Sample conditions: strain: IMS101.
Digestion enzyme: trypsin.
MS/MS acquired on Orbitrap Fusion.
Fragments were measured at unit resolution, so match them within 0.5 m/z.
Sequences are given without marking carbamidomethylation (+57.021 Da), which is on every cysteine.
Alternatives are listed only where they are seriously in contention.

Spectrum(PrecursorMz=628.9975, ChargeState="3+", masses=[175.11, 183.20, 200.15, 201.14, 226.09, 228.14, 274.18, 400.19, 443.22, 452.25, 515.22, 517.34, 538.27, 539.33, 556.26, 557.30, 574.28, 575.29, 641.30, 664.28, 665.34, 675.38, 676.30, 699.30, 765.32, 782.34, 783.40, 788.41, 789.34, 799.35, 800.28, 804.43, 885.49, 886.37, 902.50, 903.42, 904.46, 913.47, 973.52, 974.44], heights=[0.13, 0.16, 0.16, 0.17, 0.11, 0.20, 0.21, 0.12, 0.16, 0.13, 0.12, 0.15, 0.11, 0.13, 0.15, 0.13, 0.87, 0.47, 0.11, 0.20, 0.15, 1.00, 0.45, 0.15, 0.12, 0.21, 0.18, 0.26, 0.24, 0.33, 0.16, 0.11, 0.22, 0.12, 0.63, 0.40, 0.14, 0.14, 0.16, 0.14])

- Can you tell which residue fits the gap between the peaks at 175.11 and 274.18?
  The peaks are 99.07 apart, matching valine (V) with residue mass 99.07.

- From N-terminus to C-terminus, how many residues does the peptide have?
  The peptide is 17 residues long.

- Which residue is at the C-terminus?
  Arginine, written R.

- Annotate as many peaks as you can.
  675.38 -> y(6)+, 574.28 -> y(5)+, 902.50 -> y(8)+, 676.30 -> y(6)+ iso1, 903.42 -> y(8)+ iso1, 799.35 -> b(7)+, 788.41 -> y(7)+, 274.18 -> y(2)+, 782.34 -> b(7)-NH3+, 228.14 -> b(2)+, 200.15 -> a(2)+, 800.28 -> b(7)+ iso1, 443.22 -> b(4)+, 973.52 -> y(9)+, 517.34 -> y(4)+, 556.26 -> b(5)+, 175.11 -> y(1)+, 539.33 -> b(5)-NH3+, 538.27 -> b(5)-H2O+

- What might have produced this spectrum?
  {"LNNTLENLANLTGNEVR": "99%"}

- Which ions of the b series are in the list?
  b2, b4, b5 and b7.